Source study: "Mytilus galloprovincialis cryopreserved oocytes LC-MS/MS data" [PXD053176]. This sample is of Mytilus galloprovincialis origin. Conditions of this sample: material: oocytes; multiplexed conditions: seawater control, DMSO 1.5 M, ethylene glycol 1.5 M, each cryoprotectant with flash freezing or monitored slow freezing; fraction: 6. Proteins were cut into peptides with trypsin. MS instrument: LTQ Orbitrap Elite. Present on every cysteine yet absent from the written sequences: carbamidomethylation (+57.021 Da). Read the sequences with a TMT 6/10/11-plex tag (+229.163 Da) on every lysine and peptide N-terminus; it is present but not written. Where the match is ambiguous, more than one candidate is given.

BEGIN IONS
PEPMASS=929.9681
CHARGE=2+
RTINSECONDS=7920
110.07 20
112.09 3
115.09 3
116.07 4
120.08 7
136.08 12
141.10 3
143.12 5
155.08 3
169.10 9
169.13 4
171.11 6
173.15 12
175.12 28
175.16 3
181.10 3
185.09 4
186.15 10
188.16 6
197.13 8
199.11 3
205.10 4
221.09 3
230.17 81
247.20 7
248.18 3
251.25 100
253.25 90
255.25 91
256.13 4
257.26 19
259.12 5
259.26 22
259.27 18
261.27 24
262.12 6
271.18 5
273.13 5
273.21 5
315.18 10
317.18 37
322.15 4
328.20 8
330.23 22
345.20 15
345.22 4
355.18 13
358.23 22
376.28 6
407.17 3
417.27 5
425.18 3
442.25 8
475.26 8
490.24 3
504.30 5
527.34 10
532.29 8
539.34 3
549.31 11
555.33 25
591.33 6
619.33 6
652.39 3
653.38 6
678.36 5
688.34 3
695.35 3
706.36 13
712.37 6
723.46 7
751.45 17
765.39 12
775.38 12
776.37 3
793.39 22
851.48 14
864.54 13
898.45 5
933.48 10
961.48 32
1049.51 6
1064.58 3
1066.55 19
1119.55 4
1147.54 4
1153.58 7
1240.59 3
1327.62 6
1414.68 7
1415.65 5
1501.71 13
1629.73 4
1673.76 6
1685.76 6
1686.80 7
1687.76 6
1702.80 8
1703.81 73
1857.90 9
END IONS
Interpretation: QSSSSSPAWYGFGLR (confidence 99%)
Chemical formula: C81[13C]4H124N21[15N]O25 | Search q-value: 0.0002 | Species: Mytilus galloprovincialis | Neutral mass: 1857.922 Da | Residues the ladder does not order: P7-A8, G11-F12, G13-L14
Fragment matches: {"175.12": "y1", "345.22": "y3", "549.31": "y5", "712.37": "y6", "898.45": "y7", "1066.55": "y9", "1153.58": "y10", "1414.68": "y13", "1501.71": "y14", "358.23": "b1", "532.29": "b3", "619.33": "b4", "706.36": "b5", "793.39": "b6", "961.48": "b8", "271.18": "y2-NH3", "328.20": "y3-NH3", "475.26": "y4-NH3", "695.35": "y6-NH3", "688.34": "b5-H2O", "775.38": "b6-H2O", "330.23": "a1", "417.27": "a2", "504.30": "a3", "591.33": "a4", "678.36": "a5", "765.39": "a6", "933.48": "a8", "256.13": "int(SPA)", "262.12": "int(GFG)", "355.18": "int(PAW)", "407.17": "int(WYG)", "425.18": "int(YGFG)", "112.09": "imm(R-NH3)", "120.08": "imm(F)", "136.08": "imm(Y)", "230.17": "cleaved tag"}
Likely co-fragmented peptide: DPIPVLPTVHYNM[Oxidation]GGVPTNYK/3 at m/z 929.51, with y1 376.28, b2 442.25, y2 539.34, b3 555.33, b4 652.39, y3 653.38, b5 751.45, y5 851.48, b6 864.54